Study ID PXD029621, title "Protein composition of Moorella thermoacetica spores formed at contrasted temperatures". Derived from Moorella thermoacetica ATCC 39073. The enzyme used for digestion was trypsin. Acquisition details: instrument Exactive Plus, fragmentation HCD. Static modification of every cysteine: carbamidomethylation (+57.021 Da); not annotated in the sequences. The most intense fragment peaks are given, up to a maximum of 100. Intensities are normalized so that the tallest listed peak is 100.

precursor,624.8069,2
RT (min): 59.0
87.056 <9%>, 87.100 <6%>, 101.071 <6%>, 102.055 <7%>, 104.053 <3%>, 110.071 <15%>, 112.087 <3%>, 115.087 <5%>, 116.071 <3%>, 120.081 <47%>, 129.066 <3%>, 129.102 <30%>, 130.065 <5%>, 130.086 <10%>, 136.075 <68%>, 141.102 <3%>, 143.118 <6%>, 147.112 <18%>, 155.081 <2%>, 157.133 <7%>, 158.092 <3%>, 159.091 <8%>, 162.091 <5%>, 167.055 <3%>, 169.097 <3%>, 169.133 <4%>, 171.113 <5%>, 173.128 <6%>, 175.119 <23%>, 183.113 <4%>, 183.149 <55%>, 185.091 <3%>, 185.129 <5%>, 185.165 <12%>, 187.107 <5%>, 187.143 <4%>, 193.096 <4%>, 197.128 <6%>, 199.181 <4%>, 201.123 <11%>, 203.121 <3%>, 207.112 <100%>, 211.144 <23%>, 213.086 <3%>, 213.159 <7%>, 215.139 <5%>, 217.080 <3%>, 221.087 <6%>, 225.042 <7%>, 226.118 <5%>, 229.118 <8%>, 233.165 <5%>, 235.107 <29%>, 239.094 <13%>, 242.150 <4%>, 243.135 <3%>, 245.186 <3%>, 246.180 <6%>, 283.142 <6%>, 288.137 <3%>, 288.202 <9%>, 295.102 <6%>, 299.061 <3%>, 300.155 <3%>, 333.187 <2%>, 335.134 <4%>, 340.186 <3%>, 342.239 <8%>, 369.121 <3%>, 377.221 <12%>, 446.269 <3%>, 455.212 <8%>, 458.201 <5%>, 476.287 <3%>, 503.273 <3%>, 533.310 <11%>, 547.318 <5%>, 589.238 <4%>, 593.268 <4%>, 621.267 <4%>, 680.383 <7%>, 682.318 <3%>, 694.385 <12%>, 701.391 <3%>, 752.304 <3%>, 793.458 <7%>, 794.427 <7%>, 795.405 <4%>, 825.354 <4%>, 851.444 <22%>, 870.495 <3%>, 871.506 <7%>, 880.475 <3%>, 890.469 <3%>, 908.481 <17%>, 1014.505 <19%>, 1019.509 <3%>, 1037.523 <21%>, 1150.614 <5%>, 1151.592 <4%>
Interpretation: SFYGNFGVMVK (almost certain, 99%)
Molecular formula: C59H85N13O15S; Precursor mass error: -1.3 ppm; Intensity explained: 44%; Cleavages seen: 9 of 10; Source protein: Probable glycine dehydrogenase (decarboxylating) subunit 2 (gcvPB, Q2RH49); Residues: 324-334; Measured neutral mass: 1247.599 Da
Peak assignments:
immonium N	87.056
immonium M	104.053
immonium F	120.081
y1-18	129.102
y1-17	130.086
immonium Y	136.075
y1	147.112
a2	207.112
b2	235.107
y2	246.180
GVM internal	288.137
YGN internal	335.134
y3	377.221
y4	476.287
y5	533.310
y6	680.383
y7	794.427
y8	851.444
y9	1014.505